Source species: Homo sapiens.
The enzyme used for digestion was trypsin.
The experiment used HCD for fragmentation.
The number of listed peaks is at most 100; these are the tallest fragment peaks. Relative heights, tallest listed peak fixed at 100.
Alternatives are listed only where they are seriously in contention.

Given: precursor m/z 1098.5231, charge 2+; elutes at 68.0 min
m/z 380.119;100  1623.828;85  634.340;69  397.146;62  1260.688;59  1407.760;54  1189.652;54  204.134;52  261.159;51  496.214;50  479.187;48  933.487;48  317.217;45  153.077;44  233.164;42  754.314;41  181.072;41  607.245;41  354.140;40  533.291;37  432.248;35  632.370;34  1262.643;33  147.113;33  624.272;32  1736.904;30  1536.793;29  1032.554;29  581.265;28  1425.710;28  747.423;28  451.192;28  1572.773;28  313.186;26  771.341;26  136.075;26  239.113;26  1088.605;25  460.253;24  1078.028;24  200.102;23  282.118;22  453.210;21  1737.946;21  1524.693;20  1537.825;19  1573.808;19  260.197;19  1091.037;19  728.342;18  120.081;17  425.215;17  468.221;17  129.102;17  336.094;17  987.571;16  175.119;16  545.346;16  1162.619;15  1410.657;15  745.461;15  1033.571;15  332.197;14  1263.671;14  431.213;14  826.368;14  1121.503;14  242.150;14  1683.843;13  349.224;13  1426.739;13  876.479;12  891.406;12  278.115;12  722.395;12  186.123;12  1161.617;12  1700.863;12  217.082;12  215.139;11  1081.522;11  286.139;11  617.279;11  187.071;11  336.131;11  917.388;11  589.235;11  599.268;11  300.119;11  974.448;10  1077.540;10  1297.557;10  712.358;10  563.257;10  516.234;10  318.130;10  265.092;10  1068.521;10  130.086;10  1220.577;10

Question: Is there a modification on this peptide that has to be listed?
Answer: Yes. On the peptide: carbamylation on the N-terminus.

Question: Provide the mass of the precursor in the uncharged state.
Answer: 2195.032 Da; that is (m/z − 1.00728) times 2.

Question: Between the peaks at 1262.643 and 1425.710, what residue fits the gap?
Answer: Peak-to-peak difference 163.067; matches tyrosine (Y), residue mass 163.063.

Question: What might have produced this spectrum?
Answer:
1) [Carbamyl]-HTDVQFYTEVGEITTDLGK | confident, 99%

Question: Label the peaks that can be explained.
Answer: 120.081 [Imm-F], 129.102 [y1-18], 130.086 [y1-17], 136.075 [Imm-Y], 147.113 [y1], 153.077 [a1], 181.072 [b1], 186.123 [y2-18], 204.134 [y2], 282.118 [b2], 286.139 [internal EVG], 300.119 [internal TTD-18], 317.217 [y3], 318.130 [internal TTD], 397.146 [b3], 431.213 [internal ITTD], 432.248 [y4], 468.221 [a4], 496.214 [b4], 533.291 [y5], 607.245 [b5-17], 624.272 [b5], 634.340 [y6], 747.423 [y7], 754.314 [b6-17], 771.341 [b6], 933.487 [y9], 1032.554 [y10], 1262.643 [y12], 1425.710 [y13], 1572.773 [y14]

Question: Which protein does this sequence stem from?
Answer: FACT complex subunit SPT16 (SUPT16H, Q9Y5B9), residues 735 to 753.

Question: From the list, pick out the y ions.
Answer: y1, y2, y3, y4, y5, y6, y7, y9, y10, y12, y13 and y14.

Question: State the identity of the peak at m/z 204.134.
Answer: mz=204.134; ion=y2; description=the last 2 residues (GK), charge 1+

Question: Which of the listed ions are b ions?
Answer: b1, b2, b3, b4, b5 and b6.